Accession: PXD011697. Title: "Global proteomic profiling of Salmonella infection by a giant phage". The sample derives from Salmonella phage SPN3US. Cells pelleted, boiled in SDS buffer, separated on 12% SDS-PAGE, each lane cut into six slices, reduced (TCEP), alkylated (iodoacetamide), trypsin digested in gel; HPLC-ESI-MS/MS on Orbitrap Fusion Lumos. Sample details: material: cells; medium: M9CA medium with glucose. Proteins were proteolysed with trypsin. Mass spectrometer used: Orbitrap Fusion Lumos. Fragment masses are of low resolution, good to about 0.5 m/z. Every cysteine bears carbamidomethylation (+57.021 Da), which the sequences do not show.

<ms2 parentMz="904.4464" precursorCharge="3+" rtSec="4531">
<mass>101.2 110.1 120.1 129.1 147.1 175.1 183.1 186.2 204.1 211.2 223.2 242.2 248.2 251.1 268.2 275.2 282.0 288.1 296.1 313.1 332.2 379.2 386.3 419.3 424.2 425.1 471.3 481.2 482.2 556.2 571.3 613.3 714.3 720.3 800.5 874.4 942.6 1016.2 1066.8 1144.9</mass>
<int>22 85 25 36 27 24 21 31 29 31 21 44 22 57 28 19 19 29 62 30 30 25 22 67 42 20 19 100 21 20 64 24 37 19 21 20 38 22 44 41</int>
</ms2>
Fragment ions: {"H immonium": 110.1, "F immonium": 120.1, "y(1)-H2O": 129.1, "y(1)": 147.1, "b(2)": 183.1, "y(2)-H2O": 186.2, "y(2)": 204.1, "a(3)": 268.2, "y(3)": 275.2, "b(3)": 296.1, "y(4)": 332.2, "y(5)": 419.3, "b(4)": 424.2, "b(5)": 481.2, "b(5) M+1": 482.2, "y(6)": 556.2, "y(7)": 613.3, "y(8)": 714.3, "y(17)++": 874.4, "y(18)++": 942.6, "y(19)++": 1016.2, "y(20)++": 1066.8, "y(22)++": 1144.9}
Top candidate: [-17.0265]-QALQGVTFHMRPGEMAFLTGHSGAGK (prob. 99%)
Mods: cyclisation to pyroglutamate on the N-terminus
Elemental formula: C119H183N35O34S2
Backbone bonds with an ion: 16 of 25
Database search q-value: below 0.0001
Neutral mass: 2710.317 Da
Residues the ladder does not order: Q1-A2, M10-L18